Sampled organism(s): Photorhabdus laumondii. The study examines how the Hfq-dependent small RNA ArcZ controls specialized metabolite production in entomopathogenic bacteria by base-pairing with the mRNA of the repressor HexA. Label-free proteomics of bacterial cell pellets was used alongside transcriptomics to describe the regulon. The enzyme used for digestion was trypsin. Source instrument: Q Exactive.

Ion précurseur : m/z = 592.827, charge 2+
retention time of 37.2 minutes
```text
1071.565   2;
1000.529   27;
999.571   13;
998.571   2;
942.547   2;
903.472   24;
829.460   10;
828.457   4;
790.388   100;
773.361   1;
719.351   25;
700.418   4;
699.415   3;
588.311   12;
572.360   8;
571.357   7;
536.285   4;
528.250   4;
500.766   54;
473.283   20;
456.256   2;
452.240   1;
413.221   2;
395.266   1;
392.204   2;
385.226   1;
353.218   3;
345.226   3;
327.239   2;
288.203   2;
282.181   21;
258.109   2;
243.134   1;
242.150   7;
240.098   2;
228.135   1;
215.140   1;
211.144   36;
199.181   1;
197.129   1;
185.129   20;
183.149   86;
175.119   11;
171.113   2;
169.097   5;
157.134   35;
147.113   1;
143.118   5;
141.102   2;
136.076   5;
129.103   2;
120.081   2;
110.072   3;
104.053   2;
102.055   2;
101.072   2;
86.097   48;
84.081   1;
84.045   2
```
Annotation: 175.12 (y1), 288.20 (y2), 345.23 (y3), 473.28 (y4), 588.31 (y5), 719.35 (y6), 790.39 (y7), 903.47 (y8), 452.24 (y8^2), 1000.53 (y9), 500.77 (y9^2), 1071.57 (y10), 536.29 (y10^2), 185.13 (b2), 282.18 (b3), 395.27 (b4), 456.26 (y4-NH3), 773.36 (y7-NH3), 157.13 (a2), 141.10 (internal AP-CO), 143.12 (internal GL-CO), 169.10 (internal AP), 171.11 (internal GL), 183.15 (internal PI-CO), 211.14 (internal PI), 353.22 (internal APIA), 413.22 (internal PIAM), 528.25 (internal PIAMD), 84.05 (imm Q-NH3), 86.10 (imm L/I), 101.07 (imm Q), 104.05 (imm M)
Leading candidate: IAPIAMDQGLR [confident, 99%]
Mods: none
Chemical formula: C51H89N15O15S
Calculated mass: 1183.6383 Da
Intensity explained: 86%
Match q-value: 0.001